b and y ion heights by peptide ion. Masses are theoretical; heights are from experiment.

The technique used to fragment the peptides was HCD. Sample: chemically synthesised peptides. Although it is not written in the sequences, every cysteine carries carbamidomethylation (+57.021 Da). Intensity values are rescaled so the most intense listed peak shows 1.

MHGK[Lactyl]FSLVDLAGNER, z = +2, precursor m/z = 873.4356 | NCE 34
175.119 / 0.11 (y1)
269.107 / 0.02 (b2)
326.128 / 0.01 (b3)
475.226 / 0.01 (y4)
526.244 / 0.01 (b4)
546.263 / 0.01 (y5)
659.347 / 0.01 (y6)
760.345 / 0.01 (b6)
774.374 / 0.01 (y7)
786.380 / 0.01 (b14(2+))
807.915 / 0.01 (y14(2+))
873.442 / 1.00 (y8)
986.527 / 0.01 (y9)
1073.559 / 0.01 (y10)
1220.627 / 0.02 (y11)
1420.743 / 0.01 (y12)
1477.765 / 0.03 (y13)

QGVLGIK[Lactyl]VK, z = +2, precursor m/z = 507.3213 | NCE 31
147.113 / 0.25 (y1)
186.087 / 0.22 (b2)
246.181 / 0.13 (y2)
285.156 / 0.32 (b3)
365.247 / 0.11 (y6(2+))
384.734 / 0.01 (b7(2+))
398.240 / 0.02 (b4)
414.781 / 0.01 (y7(2+))
446.297 / 0.33 (y3)
455.261 / 0.01 (b5)
559.381 / 0.15 (y4)
568.345 / 0.03 (b6)
616.403 / 1.00 (y5)
729.487 / 0.51 (y6)
768.461 / 0.01 (b7)
828.555 / 0.11 (y7)
867.530 / 0.01 (b8)
885.577 / 0.11 (y8)

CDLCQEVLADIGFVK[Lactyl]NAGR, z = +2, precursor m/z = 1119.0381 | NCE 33
175.119 / 0.30 (y1)
232.140 / 0.18 (y2)
303.178 / 0.16 (y3)
417.220 / 0.28 (y4)
617.337 / 0.45 (y5)
716.401 / 0.29 (y13(2+))
716.405 / 0.29 (y6)
863.473 / 0.11 (y7)
920.495 / 1.00 (y8)
1033.579 / 0.90 (y9)
1148.606 / 0.66 (y10)
1204.497 / 0.06 (b10)
1219.643 / 0.88 (y11)
1332.727 / 0.86 (y12)
1431.795 / 0.32 (y13)
1560.838 / 0.17 (y14)

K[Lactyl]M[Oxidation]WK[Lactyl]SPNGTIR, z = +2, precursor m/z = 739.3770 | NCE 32
175.119 / 0.43 (y1)
288.203 / 0.02 (y2)
329.188 / 0.07 (y6(2+))
348.159 / 0.72 (b2)
372.704 / 0.01 (y7(2+))
389.251 / 0.02 (y3)
411.197 / 0.01 (b5(2+))
446.272 / 0.12 (y4)
534.238 / 0.26 (b3)
560.315 / 0.05 (y5)
565.801 / 0.04 (y9(2+))
639.319 / 0.02 (y10(2+))
652.321 / 0.01 (b10(2+))
657.368 / 0.63 (y6)
734.354 / 0.16 (b4)
744.400 / 1.00 (y7)
918.439 / 0.01 (b6)
944.516 / 0.54 (y8)
1130.595 / 0.90 (y9)
1277.631 / 0.05 (y10)

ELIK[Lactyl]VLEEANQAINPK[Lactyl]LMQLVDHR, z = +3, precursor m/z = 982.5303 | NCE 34
175.119 / 0.14 (y1)
243.134 / 0.45 (b2)
312.178 / 1.00 (y2)
356.218 / 0.08 (b3)
427.205 / 0.14 (y3)
526.273 / 0.11 (y4)
556.334 / 0.18 (b4)
606.330 / 0.02 (b10(2+))
606.332 / 0.02 (y9(2+))
639.357 / 0.11 (y5)
654.858 / 0.21 (y10(2+))
655.403 / 0.10 (b5)
670.359 / 0.02 (b11(2+))
711.880 / 0.04 (y11(2+))
767.416 / 0.15 (y6)
768.422 / 0.07 (y12(2+))
768.487 / 0.02 (b6)
803.940 / 0.02 (y13(2+))
897.529 / 0.02 (b7)
898.456 / 0.32 (y7)
960.510 / 0.02 (y16(2+))
1011.540 / 0.26 (y8)
1025.031 / 0.03 (y17(2+))
1026.572 / 0.03 (b8)
1089.552 / 0.02 (y18(2+))
1097.609 / 0.01 (b9)
1146.094 / 0.05 (y19(2+))
1195.628 / 0.05 (y20(2+))
1211.652 / 0.07 (b10)
1211.656 / 0.07 (y9)
1295.687 / 0.03 (y21(2+))
1308.709 / 0.84 (y10)
1339.710 / 0.01 (b11)
1422.752 / 0.55 (y11)
1535.836 / 0.17 (y12)
1606.873 / 0.14 (y13)
1734.927 / 0.03 (b15)
1734.932 / 0.03 (y14)

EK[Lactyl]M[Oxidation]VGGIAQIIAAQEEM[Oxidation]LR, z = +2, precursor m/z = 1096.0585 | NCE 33
175.119 / 0.32 (y1)
288.203 / 0.10 (y2)
330.166 / 1.00 (b2)
477.201 / 0.43 (b3)
564.281 / 0.19 (y4)
576.270 / 0.06 (b4)
633.291 / 0.06 (b5)
690.313 / 0.12 (b6)
693.324 / 0.13 (y5)
803.397 / 0.20 (b7)
821.382 / 0.24 (y6)
874.434 / 0.08 (b8)
892.419 / 0.45 (y7)
963.456 / 0.72 (y8)
1076.541 / 0.67 (y9)
1115.577 / 0.07 (b10)
1189.625 / 0.33 (y10)
1317.683 / 0.36 (y11)
1388.720 / 0.58 (y12)
1501.804 / 0.15 (y13)
1558.826 / 0.15 (y14)
1615.847 / 0.36 (y15)
1714.916 / 0.12 (y16)

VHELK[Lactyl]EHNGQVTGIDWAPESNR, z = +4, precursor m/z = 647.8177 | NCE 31
175.119 / 0.05 (y1)
237.135 / 0.15 (b2)
240.134 / 0.01 (b4(2+))
289.162 / 0.01 (y2)
301.648 / 0.35 (y5(2+))
337.167 / 0.05 (y6(2+))
366.177 / 0.07 (b3)
376.194 / 0.12 (y3)
473.243 / 0.01 (b7(2+))
479.261 / 0.03 (b4)
482.244 / 0.02 (b12(3+))
505.237 / 0.11 (y4)
530.265 / 0.01 (b8(2+))
544.262 / 0.01 (y9(2+))
602.289 / 1.00 (y5)
622.805 / 0.11 (b10(2+))
623.297 / 0.12 (y11(2+))
639.315 / 0.01 (b16(3+))
672.339 / 0.12 (b11(2+))
672.831 / 0.07 (y12(2+))
673.326 / 0.23 (y6)
679.377 / 0.03 (b5)
695.345 / 0.01 (b18(3+))
722.863 / 0.08 (b12(2+))
751.373 / 0.15 (b13(2+))
765.371 / 0.01 (y14(2+))
767.370 / 0.01 (b20(3+))
807.915 / 0.08 (b14(2+))
808.420 / 0.04 (b6)
859.406 / 0.03 (y7)
865.429 / 0.21 (b15(2+))
945.479 / 0.01 (b7)
958.469 / 0.04 (b16(2+))
974.433 / 0.04 (y8)
993.987 / 0.04 (b17(2+))
1059.522 / 0.01 (b8)
1116.543 / 0.01 (b9)
1244.602 / 0.02 (b10)
1245.586 / 0.03 (y11)
1343.670 / 0.03 (b11)
1344.654 / 0.01 (y12)
1501.739 / 0.01 (b13)
1729.850 / 0.01 (b15)